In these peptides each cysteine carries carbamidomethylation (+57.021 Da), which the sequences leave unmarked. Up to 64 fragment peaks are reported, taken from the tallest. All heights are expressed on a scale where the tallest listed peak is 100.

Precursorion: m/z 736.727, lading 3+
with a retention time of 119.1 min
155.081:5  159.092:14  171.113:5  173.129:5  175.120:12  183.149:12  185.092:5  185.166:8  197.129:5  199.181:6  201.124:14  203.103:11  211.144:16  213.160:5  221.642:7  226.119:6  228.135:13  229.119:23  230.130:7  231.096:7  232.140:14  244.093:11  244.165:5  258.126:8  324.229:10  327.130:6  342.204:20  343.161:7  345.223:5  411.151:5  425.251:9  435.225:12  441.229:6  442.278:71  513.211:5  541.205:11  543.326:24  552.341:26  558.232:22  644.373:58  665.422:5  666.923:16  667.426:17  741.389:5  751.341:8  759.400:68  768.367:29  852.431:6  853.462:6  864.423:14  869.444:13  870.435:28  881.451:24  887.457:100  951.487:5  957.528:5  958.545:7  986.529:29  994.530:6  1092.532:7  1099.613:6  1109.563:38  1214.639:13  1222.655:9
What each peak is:
175.120,y1+ +R
232.140,y2+ +G
345.223,y3+ +L
442.278,y4+ +P
221.642,y4++
543.326,y5+ +T
644.373,y6+ +T
759.400,y7+ +D
887.457,y8+ +Q
986.529,y9+ +V
1099.613,y10+ +L
1214.639,y11+ +D
258.126,b2+ +WA
558.232,b5+ +GNE
768.367,b7+ +PL
881.451,b8+ +L
994.530,b9+ +L
1109.563,b10+ +D
1222.655,b11+ +L
425.251,y4-NH3+
741.389,y7-H2O+
869.444,y8-H2O+
870.435,y8-NH3+
435.225,y8-H2O++
541.205,b5-NH3+
751.341,b7-NH3+
864.423,b8-NH3+
1092.532,b10-NH3+
230.130,a2+
853.462,a8+
171.113,LG internal
183.149,PL-CO internal
185.092,TT-H2O internal
185.166,LV-CO internal
201.124,LD-CO internal
203.103,TT internal
211.144,PL internal
213.160,LV internal
228.135,VQ internal
229.119,LD internal
244.093,NE internal
324.229,PLL internal
342.204,LLD internal
343.161,VQD internal
552.341,PLLLD internal
665.422,PLLLDL internal
159.092,immonium W
Peptide candidates:
1) WAGNEPLLLDLVQDTTPLGR, 99%
PTMs: none | Formula: C99H158N26O31 | Calculated mass: 2207.1586 Da | Cleavages seen: 15 of 19 | From protein: Conserved domain protein (MXAN_6050, Q1CZI8) | Protein's organism: Myxococcus xanthus | Precursor neutral mass: 2207.159 Da

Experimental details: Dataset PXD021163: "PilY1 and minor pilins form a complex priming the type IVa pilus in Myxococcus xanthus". Organism: Myxococcus xanthus DK 1622. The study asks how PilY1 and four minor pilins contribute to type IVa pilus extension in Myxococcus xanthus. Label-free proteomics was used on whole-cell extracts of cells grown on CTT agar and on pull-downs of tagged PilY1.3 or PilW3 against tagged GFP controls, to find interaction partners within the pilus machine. Sample details: strain: DK1622 derivative. The proteins were cleaved with trypsin. Instrument | Q Exactive.